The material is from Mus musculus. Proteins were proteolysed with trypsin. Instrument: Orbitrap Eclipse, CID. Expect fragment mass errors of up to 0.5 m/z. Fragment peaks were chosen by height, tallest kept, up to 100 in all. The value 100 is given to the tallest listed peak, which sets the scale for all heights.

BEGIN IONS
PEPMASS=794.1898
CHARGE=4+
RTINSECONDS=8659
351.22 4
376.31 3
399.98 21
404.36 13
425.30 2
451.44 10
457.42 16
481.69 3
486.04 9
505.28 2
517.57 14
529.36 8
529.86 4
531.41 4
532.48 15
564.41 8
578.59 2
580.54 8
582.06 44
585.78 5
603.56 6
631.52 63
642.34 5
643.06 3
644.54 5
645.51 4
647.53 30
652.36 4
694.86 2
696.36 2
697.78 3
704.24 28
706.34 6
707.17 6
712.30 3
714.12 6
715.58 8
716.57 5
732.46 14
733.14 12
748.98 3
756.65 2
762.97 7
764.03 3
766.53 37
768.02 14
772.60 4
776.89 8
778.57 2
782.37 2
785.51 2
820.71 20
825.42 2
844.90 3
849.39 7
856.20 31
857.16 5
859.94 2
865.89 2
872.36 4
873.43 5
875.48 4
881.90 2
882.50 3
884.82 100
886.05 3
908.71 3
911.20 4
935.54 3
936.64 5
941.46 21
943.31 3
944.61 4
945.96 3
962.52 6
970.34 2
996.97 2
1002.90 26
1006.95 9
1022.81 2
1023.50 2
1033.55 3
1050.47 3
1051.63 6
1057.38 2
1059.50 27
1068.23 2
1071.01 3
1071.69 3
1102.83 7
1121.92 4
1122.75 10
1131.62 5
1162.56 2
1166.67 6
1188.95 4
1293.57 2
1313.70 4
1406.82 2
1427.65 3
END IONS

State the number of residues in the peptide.
A total of 25 residues.

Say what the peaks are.
451.44 (y1 +K[TMTpro]) | 564.41 (y2 +L) | 399.98 (y4 2+ +PH) | 457.42 (y5 2+ +D) | 486.04 (y6 2+ +G) | 529.36 (y7 2+ +S) | 820.71 (y12 2+) | 856.20 (y13 2+ +A) | 884.82 (y14 2+ +G) | 941.46 (y15 2+ +L) | 1006.95 (y16 2+ +M) | 404.36 (b1 +[TMTpro]-V) | 505.28 (b2 +T) | 778.57 (b5 +SEG) | 849.39 (b6 +A) | 962.52 (b7 +L) | 1033.55 (b8 +A) | 517.57 (b8 2+) | 1162.56 (b9 +E) | 582.06 (b9 2+) | 1293.57 (b10 +M) | 647.53 (b10 2+) | 1406.82 (b11 +L) | 732.46 (b12 2+ +G) | 768.02 (b13 2+ +A) | 1002.90 (b17 2+) | 1059.50 (b18 2+ +L) | 376.31 (a1)

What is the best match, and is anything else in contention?
[TMTpro]-VTSEGALAEMLGADLQILSGDPHLK[TMTpro] - 0.99

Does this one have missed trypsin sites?
There are none.